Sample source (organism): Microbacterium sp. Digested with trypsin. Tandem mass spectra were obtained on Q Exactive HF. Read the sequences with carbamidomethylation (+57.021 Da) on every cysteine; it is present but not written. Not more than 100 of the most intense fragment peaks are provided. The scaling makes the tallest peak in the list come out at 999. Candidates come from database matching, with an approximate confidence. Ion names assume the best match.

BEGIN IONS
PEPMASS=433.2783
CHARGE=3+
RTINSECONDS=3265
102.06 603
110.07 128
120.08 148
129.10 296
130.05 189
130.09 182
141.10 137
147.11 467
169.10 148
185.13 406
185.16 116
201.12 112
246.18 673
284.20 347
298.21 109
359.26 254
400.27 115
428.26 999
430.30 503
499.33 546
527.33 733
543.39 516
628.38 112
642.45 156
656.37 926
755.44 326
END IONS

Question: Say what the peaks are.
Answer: y1 +K = 147.11 | y2 +V = 246.18 | y3 +I = 359.26 | y4 +A = 430.30 | y5 +I = 543.39 | y6 +V = 642.45 | b4 = 428.26 | b5 +V = 527.33 | b6 +E = 656.37 | b7 +V = 755.44 | y1-H2O = 129.10 | y1-NH3 = 130.09 | a4 = 400.27 | a5 = 499.33 | a6 = 628.38 | internal IA = 185.13 | internal VIA = 284.20 | internal IAI = 298.21 | immonium E = 102.06

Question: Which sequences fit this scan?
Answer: RLTGVEVIAIVK (very strong)

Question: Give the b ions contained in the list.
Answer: b4, b5, b6 and b7.

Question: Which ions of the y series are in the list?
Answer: y1, y2, y3, y4, y5 and y6.

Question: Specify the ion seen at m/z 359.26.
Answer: mz=359.26; ion=y3; description=the last 3 residues (IVK), charge 1+